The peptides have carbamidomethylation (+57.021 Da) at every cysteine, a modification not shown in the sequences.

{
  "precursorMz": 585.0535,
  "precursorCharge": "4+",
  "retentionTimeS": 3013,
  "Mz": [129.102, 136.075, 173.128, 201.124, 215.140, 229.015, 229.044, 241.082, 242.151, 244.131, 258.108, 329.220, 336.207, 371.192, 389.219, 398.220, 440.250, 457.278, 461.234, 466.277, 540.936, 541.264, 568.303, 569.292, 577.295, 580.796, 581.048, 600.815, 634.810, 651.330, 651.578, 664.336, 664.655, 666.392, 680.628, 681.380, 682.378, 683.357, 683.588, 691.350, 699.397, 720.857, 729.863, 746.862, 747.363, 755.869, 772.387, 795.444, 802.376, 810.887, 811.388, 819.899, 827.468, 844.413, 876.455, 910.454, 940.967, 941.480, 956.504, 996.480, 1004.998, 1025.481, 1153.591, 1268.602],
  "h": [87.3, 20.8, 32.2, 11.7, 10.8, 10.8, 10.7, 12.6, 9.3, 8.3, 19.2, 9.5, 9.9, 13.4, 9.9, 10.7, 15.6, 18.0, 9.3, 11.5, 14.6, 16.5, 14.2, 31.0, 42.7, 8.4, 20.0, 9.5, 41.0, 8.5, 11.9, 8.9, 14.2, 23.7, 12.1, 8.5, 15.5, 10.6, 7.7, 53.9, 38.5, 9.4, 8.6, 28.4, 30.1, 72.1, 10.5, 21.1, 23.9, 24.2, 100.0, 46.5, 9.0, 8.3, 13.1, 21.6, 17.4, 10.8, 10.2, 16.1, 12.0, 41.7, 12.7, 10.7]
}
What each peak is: 466.28 -> y3 +RKY | 666.39 -> y5 +SL | 795.44 -> y6 +E | 398.22 -> y6++ | 910.45 -> y7 +D | 1025.48 -> y8 +D | 1153.59 -> y9 +K | 577.30 -> y9++ | 1268.60 -> y10 +D | 634.81 -> y10++ | 691.35 -> y11++ +L | 461.23 -> y11+++ | 755.87 -> y12++ +E | 819.90 -> y13++ +Q | 876.46 -> y14++ +I | 940.97 -> y15++ +E | 1005.00 -> y16++ +Q | 329.22 -> b3 +KSI | 457.28 -> b4 +Q | 699.40 -> b6 +EI | 827.47 -> b7 +Q | 956.50 -> b8 +E | 389.22 -> y6-H2O++ | 746.86 -> y12-H2O++ | 747.36 -> y12-NH3++ | 810.89 -> y13-H2O++ | 811.39 -> y13-NH3++ | 996.48 -> y16-NH3++ | 440.25 -> b4-NH3 | 568.30 -> b5-H2O | 569.29 -> b5-NH3 | 681.38 -> b6-H2O | 682.38 -> b6-NH3 | 580.80 -> parent-NH3++++ | 173.13 -> internal-SI-CO | 201.12 -> internal-SI | 242.15 -> internal-IQ | 244.13 -> internal-DK | 258.11 -> internal-QE | 371.19 -> internal-IQE | 136.08 -> immonium Y | 581.05 -> parent-NH3++++ isotope
Possible identities:
- KSIQEIQELDKDDESLRKY [0.99]
PTMs: none
Molecular formula: C100H165N27O37
Calculated mass: 2336.1860 Da
Explained intensity: 75%
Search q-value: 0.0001
Protein's organism: Homo sapiens
Precursor neutral mass: 2336.185 Da

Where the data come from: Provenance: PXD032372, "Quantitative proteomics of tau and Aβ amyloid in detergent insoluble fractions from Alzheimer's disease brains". The sample was prepared from Homo sapiens. Sample details: material: frontal cortex; clinical group: Alzheimer's disease. Protease for the digest: Lys-N. The peptide ions were fragmented by HCD; the mass spectrometer was Orbitrap Eclipse.